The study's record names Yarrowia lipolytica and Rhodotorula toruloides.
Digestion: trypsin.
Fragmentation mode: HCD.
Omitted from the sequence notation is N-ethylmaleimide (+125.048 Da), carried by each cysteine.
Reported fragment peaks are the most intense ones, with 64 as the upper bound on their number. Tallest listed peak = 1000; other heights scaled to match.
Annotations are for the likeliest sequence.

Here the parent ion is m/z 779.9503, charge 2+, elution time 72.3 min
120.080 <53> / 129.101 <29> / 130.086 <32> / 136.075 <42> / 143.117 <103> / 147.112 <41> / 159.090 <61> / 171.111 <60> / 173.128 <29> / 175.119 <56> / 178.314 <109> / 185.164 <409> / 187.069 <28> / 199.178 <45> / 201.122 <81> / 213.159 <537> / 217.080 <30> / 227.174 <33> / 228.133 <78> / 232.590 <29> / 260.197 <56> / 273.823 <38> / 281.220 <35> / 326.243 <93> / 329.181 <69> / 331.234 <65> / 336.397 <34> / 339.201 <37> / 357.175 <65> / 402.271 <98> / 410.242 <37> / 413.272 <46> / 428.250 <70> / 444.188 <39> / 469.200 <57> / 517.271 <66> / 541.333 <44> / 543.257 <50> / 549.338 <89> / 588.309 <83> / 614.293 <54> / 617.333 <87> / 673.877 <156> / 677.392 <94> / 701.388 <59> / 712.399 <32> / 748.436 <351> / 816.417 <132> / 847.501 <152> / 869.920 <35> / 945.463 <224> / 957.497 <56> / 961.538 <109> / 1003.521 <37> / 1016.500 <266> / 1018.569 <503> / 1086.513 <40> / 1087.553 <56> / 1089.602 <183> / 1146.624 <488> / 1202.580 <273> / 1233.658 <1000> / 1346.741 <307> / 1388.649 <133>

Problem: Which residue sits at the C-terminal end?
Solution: It is lysine (K).

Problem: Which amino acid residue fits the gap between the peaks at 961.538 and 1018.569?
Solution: Delta = 57.031; match: glycine (G) (residue mass 57.021).

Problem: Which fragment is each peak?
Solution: 120.080 immonium F, 129.101 y1-H2O+, 130.086 y1-NH3+, 143.117 int(VA-CO), 147.112 y1+, 171.111 int(VA), 173.128 int(IS-CO), 185.164 a2+, 199.178 int(LI-CO), 201.122 int(IS), 213.159 b2+, 227.174 int(LI), 260.197 y2+, 326.243 b3+, 329.181 int(ISGA), 331.234 y3+, 402.271 y4+, 413.272 b4+, 541.333 b6+, 549.338 y5+, 617.333 y13++, 673.877 y14++, 677.392 y6+, 712.399 b8+, 748.436 y7+, 847.501 y8+, 961.538 y9+, 1018.569 y10+, 1089.602 y11+, 1146.624 y12+, 1233.658 y13+, 1346.741 y14+

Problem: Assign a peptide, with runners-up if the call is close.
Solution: VLISGAGNVAQFAALK
How sure: 99%

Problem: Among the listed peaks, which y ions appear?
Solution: y1, y2, y3, y4, y5, y6, y7, y8, y9, y10, y11, y12, y13 and y14.

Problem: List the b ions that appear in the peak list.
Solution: b2, b3, b4, b6 and b8.

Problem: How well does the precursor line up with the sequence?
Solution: Taking 779.9512 as the calculated m/z, the error equals -1.2 ppm.

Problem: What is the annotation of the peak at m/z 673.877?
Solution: Identity of m/z 673.877: y14++ - the last 14 residues (ISGAGNVAQFAALK), charge 2+.